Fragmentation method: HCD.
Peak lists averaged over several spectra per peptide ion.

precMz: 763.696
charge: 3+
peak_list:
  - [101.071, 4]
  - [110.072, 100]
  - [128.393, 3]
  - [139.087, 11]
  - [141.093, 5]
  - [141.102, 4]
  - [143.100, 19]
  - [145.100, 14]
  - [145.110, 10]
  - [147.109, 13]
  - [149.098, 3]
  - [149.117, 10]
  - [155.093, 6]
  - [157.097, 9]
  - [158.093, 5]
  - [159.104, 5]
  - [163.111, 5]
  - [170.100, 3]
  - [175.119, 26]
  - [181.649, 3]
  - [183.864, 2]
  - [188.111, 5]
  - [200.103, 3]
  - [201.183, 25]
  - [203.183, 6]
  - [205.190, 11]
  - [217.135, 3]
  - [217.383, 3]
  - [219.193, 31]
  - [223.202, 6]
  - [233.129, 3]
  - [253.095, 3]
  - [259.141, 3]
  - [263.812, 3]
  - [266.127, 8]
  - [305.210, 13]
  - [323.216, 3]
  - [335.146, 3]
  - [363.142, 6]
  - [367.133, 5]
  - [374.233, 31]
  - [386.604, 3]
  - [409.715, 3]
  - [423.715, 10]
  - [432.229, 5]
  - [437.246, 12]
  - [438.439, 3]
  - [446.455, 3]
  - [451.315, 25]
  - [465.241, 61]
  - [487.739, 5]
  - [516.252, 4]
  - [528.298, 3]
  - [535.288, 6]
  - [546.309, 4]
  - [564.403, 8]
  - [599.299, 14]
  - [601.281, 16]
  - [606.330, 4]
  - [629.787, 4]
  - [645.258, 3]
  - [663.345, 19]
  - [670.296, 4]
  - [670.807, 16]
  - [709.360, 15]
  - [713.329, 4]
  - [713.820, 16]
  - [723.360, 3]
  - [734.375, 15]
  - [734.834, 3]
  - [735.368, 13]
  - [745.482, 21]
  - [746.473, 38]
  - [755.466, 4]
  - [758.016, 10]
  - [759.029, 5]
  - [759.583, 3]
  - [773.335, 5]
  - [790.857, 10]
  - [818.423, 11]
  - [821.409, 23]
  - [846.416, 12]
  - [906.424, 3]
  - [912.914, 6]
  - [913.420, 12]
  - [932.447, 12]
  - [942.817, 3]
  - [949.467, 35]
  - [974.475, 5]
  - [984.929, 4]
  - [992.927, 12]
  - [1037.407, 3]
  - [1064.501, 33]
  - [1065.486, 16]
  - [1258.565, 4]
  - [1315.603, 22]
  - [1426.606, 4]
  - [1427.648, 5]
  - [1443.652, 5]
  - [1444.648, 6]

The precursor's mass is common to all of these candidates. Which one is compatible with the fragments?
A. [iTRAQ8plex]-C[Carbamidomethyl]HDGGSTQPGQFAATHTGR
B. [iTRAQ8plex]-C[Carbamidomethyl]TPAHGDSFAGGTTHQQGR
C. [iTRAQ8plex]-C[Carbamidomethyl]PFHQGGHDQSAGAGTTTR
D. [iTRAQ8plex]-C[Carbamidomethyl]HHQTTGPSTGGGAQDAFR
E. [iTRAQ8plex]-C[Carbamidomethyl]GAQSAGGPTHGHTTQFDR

Answer: C
Series b and y, matched ions: 3 for A, 5 for B, 25 for C, 5 for D and 3 for E.

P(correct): 0.99
Fragment annotation: {"immonium Q": 101.071, "immonium H": 110.072, "y1-NH3+": 158.093, "y1+": 175.119, "int. AGA": 200.103, "int. HD": 253.095, "y2-NH3+": 259.141, "int. HQ": 266.127, "intact tag": 305.210, "int. GGHD": 367.133, "b4++": 423.715, "a1+": 437.246, "b1+": 465.241, "b5++": 487.739, "b6++": 516.252, "y5+": 535.288, "y12++": 601.281, "y6+": 606.330, "y13++": 629.787, "y7+": 663.345, "b9++": 670.807, "b3+": 709.360, "y15-H2O++": 713.329, "y15-NH3++": 713.820, "y8+": 734.375, "b10++": 734.834, "y8+ iso1": 735.368, "prec-NH3+++": 758.016, "y16++": 790.857, "a4+": 818.423, "y9+": 821.409, "b4+": 846.416, "b15++": 906.424, "y18++": 912.914, "y18++ iso1": 913.420, "y10-NH3+": 932.447, "y10+": 949.467, "b5+": 974.475, "y11+": 1064.501, "y13+": 1258.565, "y14+": 1315.603, "y15-NH3+": 1426.606, "y15+": 1443.652, "y15+ iso1": 1444.648}